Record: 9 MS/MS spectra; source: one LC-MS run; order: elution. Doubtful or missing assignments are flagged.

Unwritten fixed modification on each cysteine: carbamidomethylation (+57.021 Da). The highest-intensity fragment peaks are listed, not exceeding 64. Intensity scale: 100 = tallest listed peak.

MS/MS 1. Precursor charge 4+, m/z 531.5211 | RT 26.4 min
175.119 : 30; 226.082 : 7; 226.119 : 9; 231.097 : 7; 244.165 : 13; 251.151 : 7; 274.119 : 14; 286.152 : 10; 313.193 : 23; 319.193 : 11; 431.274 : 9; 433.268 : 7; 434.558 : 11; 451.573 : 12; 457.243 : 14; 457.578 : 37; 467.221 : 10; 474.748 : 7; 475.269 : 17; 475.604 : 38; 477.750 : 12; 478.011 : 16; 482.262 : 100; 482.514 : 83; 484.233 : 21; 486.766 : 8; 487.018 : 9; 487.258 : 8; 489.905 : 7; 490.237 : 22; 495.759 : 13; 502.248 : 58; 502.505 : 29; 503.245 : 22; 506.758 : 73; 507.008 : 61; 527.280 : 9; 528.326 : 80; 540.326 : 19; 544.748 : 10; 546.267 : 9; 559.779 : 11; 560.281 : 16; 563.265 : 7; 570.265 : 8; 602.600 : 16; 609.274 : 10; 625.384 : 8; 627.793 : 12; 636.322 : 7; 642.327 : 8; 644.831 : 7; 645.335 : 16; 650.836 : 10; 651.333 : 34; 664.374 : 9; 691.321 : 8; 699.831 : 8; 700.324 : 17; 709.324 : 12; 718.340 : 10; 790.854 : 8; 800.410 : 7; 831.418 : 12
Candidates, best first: none found

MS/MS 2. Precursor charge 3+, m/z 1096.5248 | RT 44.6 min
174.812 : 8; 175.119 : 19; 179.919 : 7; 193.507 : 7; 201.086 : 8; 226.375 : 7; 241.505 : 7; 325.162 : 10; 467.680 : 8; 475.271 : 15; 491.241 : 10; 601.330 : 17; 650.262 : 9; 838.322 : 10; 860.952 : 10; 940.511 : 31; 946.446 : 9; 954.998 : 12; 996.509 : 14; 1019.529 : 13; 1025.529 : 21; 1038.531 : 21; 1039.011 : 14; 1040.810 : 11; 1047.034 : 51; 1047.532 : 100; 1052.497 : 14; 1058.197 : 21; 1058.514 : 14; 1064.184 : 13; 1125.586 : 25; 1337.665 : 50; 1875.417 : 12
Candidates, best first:
* QGRPS[+79.9663]PTS[+79.9663]PVKPSSPASKPDGQPELPLTDR via the M+1 peak | 40%
* QGRPS[+79.9663]PT[+79.9663]SPVKPSSPASKPDGQPELPLTDR via the M+1 peak | 5%
* QGRPSPT[+79.9663]S[+79.9663]PVKPSSPASKPDGQPELPLTDR via the M+1 peak | 5%
Localization is not certain.
Peak labels, assuming the first:
- y1, 175.119
- y5, 601.330
- y8, 940.511
- y10, 1125.586
- y12, 1337.665
- y16^2, 860.952
- y19^2, 996.509
- b3-NH3, 325.162

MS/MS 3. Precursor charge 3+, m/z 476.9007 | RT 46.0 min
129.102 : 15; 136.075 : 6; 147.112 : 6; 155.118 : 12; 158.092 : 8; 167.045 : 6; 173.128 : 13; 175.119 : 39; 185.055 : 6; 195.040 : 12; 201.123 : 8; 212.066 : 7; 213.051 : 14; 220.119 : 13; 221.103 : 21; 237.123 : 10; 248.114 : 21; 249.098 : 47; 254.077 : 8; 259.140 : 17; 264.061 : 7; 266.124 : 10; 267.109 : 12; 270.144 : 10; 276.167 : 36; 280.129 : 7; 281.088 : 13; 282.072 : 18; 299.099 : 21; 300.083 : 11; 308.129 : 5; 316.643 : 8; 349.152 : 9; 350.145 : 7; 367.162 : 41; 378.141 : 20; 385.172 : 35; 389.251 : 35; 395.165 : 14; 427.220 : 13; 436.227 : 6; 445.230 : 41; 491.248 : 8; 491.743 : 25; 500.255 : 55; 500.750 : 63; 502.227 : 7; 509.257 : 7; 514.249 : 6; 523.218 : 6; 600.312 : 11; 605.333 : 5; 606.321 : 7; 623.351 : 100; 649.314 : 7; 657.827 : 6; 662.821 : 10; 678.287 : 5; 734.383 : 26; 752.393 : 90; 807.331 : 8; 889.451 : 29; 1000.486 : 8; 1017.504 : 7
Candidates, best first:
* DNS[-18.0106]IQHEFSLTR | 65%
* D[-18.0106]NSIQHEFSLTR | 20%
Localization is not certain.
Species: Mus musculus
Peak labels, assuming the first:
- y1, 175.119
- y2, 276.167
- y3, 389.251
- y5, 623.351
- y6, 752.393
- y7, 889.451
- y7^2, 445.230
- y8, 1017.504
- y8^2, 509.257
- y10^2, 600.312
- b3, 299.099
- y1-NH3, 158.092
- y2-NH3, 259.140
- y5-NH3, 606.321
- y6-H2O, 734.383
- y7-H2O^2, 436.227
- y8-NH3, 1000.486
- y8-H2O^2, 500.255
- y8-NH3^2, 500.750
- b2-H2O, 212.066
- b2-NH3, 213.051
- b3-H2O, 281.088
- b3-NH3, 282.072
- b5-NH3, 523.218
- b7-NH3^2, 395.165
- int. SL-CO, 173.128
- int. SL, 201.123
- int. HE-H2O, 249.098
- int. QH, 266.124
- int. HE, 267.109

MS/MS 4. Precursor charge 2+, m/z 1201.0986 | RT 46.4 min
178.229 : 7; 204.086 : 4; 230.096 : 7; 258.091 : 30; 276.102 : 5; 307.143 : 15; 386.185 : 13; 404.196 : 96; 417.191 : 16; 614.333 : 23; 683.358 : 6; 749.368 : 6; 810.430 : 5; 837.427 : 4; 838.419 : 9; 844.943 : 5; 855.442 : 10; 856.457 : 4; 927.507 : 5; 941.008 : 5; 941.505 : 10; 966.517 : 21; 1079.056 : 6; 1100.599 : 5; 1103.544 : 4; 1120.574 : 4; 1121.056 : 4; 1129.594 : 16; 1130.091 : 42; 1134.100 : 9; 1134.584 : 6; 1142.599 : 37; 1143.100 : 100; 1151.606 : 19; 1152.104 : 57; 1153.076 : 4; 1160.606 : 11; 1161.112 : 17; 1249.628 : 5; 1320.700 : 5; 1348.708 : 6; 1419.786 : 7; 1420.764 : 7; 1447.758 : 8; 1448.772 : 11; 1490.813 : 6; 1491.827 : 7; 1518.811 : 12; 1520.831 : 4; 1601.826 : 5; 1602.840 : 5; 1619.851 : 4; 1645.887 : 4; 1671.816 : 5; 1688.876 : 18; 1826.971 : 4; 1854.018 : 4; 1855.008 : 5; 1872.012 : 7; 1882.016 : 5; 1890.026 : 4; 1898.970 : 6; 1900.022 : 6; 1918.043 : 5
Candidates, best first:
* MERPGPGIKPGEVVATS[+79.9663]PLPCK via the M+1 peak | 99%
Modified residues: phosphorylation on S17
Calculated monoisotopic mass: 2399.1742 Da
Species: Mus musculus
Peak labels:
- y2, 307.143
- y3, 404.196
- y5, 614.333
- b3, 417.191
- b8, 838.419
- b9, 966.517
- b11, 1120.574
- b12, 1249.628
- b13, 1348.708
- b14, 1447.758
- b15, 1518.811
- b16, 1619.851
- b16^2, 810.430
- y3-H2O, 386.185
- y6-H3PO4, 683.358
- y8-H3PO4, 855.442
- b16-H2O, 1601.826
- b16-NH3, 1602.840
- b17-H3PO4, 1688.876
- b17-H3PO4^2, 844.943
- a13, 1320.700
- a15, 1490.813
- prec-H3PO4^2, 1151.606
- prec-H3PO4^2 M+1, 1152.104
- b14 M+1, 1448.772
- a15 M+1, 1491.827

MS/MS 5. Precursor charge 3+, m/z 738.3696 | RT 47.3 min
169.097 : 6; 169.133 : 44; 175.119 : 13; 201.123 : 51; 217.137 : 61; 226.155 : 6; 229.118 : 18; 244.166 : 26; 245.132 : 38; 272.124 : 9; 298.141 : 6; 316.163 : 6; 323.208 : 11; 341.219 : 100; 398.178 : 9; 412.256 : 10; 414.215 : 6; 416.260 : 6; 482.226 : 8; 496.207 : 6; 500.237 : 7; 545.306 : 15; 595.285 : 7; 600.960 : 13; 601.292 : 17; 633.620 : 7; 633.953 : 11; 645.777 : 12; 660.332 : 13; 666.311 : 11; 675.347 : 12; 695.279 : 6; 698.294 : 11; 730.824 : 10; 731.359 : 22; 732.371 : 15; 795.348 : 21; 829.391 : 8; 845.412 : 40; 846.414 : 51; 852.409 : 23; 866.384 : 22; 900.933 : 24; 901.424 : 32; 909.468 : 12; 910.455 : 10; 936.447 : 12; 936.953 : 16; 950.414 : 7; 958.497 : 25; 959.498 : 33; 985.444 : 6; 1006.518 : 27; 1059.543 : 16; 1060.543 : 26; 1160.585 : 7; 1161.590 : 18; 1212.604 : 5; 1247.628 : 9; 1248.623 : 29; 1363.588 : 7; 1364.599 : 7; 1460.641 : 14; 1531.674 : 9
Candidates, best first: unknown

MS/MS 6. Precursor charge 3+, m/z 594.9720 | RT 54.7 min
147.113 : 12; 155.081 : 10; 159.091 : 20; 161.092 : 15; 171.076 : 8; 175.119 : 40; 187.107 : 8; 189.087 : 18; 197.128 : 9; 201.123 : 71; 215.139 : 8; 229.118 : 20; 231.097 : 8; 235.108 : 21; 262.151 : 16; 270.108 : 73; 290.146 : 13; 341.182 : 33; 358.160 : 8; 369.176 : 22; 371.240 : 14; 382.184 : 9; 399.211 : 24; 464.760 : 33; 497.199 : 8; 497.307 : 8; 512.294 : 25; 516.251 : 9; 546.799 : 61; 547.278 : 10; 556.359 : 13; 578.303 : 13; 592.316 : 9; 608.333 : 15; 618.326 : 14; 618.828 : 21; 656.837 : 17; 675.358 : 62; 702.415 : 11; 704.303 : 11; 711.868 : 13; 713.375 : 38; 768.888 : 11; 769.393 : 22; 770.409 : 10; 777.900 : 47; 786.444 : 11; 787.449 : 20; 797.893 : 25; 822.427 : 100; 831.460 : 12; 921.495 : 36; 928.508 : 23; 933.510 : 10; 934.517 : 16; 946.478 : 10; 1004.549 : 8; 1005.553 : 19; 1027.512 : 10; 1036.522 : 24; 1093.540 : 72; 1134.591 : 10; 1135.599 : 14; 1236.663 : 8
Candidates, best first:
* DLEIERPILGQNDN[+0.9840]R | 98%
Modified residues: deamidation on N14
Calculated monoisotopic mass: 1781.8908 Da
Species: Mus musculus
Peak labels:
- y1, 175.119
- y2, 290.146
- y6, 704.303
- y9, 1027.512
- y10^2, 592.316
- y11^2, 656.837
- y12^2, 713.375
- y13^2, 777.900
- b2, 229.118
- b3, 358.160
- y13-H2O^2, 768.888
- y13-NH3^2, 769.393
- a2, 201.123

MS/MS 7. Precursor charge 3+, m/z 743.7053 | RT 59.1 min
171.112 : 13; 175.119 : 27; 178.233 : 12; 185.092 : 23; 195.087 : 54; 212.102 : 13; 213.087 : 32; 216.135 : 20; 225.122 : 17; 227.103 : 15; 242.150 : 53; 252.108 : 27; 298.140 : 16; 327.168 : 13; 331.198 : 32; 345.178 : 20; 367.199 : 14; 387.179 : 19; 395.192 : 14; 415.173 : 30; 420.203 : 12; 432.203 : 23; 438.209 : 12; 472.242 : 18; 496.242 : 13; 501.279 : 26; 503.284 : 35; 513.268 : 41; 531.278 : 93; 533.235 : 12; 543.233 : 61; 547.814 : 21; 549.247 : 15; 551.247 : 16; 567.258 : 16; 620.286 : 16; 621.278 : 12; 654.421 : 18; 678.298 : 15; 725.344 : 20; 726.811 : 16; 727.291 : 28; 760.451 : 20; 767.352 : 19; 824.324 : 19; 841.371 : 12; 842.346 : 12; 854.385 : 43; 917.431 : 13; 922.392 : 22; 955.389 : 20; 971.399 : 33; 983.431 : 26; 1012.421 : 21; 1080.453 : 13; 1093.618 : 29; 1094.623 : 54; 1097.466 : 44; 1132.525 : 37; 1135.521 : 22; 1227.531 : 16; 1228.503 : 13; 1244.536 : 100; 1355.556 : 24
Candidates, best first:
* HNSVECLDGLDDISTKLPSK via the M+1 peak | 90%
Modified residues: only the fixed ones
Calculated monoisotopic mass: 2227.0791 Da
Species: Mus musculus
Peak labels:
- y3, 331.198
- y7, 760.451
- b2, 252.108
- b4, 438.209
- b5, 567.258
- b6, 727.291
- b8, 955.389
- b9, 1012.421
- b12, 1355.556
- y2-H2O, 216.135
- b4-H2O, 420.203
- b5-H2O, 549.247

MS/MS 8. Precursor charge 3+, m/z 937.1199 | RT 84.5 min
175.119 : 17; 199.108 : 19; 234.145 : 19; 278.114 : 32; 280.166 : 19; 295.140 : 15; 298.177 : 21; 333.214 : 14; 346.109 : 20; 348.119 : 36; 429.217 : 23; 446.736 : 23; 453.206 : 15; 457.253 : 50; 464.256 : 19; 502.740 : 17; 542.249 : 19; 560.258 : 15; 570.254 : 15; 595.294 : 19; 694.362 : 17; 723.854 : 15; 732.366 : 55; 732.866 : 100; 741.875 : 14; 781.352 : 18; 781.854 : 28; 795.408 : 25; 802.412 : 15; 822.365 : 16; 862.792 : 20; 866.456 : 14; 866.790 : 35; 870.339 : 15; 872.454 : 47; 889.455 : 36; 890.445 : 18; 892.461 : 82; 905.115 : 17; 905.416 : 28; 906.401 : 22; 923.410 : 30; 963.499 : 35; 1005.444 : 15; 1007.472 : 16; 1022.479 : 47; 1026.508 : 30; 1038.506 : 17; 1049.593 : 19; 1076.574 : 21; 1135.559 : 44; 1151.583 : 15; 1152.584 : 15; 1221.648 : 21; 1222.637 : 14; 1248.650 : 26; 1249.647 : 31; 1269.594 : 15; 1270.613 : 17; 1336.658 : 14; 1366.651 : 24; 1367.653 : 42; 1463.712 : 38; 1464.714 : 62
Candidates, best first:
* PPPGEESQTVILPPGWHSYLS[+79.9663]PQGR | 95%
Modified residues: phosphorylation on S21
Calculated monoisotopic mass: 2808.3272 Da
Species: Mus musculus
Peak labels:
- y1, 175.119
- y4, 457.253
- y13^2, 781.352
- b8, 822.365
- b9, 923.410
- b10, 1022.479
- b11, 1135.559
- b12, 1248.650
- y7-H3PO4, 802.412
- y8-H3PO4, 889.455
- y9-H3PO4, 1026.508
- y12-H3PO4, 1366.651
- y13-H3PO4, 1463.712
- y13-H3PO4^2, 732.366
- b10-NH3, 1005.444
- y13^2 M+1, 781.854
- b12 M+1, 1249.647
- y13-H3PO4 M+1, 1464.714

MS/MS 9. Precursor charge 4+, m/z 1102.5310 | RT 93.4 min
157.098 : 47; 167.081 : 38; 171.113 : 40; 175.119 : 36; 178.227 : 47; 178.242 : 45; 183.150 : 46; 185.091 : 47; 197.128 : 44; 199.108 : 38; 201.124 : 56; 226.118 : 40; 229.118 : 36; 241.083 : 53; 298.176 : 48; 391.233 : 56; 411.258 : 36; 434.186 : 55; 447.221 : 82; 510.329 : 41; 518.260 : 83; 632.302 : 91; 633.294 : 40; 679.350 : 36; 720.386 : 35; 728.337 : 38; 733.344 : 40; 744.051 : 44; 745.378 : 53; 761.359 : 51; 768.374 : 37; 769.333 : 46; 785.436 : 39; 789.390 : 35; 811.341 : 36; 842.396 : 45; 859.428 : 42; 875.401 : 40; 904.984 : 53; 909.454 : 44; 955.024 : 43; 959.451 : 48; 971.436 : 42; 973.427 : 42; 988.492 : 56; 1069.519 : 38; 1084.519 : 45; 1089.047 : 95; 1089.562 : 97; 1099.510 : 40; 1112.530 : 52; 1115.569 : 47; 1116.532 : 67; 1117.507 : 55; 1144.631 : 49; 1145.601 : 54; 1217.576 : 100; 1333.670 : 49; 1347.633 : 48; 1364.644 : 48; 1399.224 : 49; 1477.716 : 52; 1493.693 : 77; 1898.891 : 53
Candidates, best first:
* SPLLVAITHPDPTSEHLPTTS[+79.9663]PPITMVEFTQENLNAGQDK via the M+1 peak | 60%
* SPLLVAITHPDPTSEHLPTT[+79.9663]SPPITMVEFTQENLNAGQDK via the M+1 peak | 10%
* SPLLVAITHPDPTSEHLPT[+79.9663]TSPPITMVEFTQENLNAGQDK via the M+1 peak | 10%
* SPLLVAITHPDPTSEHLPTTSPPIT[+79.9663]MVEFTQENLNAGQDK via the M+1 peak | 5%
Localization is not certain.
Peak labels, assuming the first:
- y4, 447.221
- y5, 518.260
- y6, 632.302
- y7, 745.378
- y8, 859.428
- y10, 1116.532
- y11, 1217.576
- y12, 1364.644
- y13, 1493.693
- b2, 185.091
- b3, 298.176
- b4, 411.258
- b5, 510.329
- b11, 1144.631
- b17^2, 904.984
- y8-NH3, 842.396
- y9-NH3, 971.436
- y10-NH3, 1099.510
- y12-NH3, 1347.633
- b2-H2O, 167.081
- a2, 157.098

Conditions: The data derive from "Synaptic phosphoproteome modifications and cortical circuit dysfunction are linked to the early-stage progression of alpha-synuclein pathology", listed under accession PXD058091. Sample species: Mus musculus. Experimental condition: strain: C57; material: sensorimotor cortex homogenate; treatment: alpha-synuclein preformed fibrils; time: 3 months post-injection; extract: phosphopeptide enrichment (PolyMAC). Peptides were generated by digestion with trypsin. Instrument: Orbitrap Fusion Lumos; fragmentation: HCD.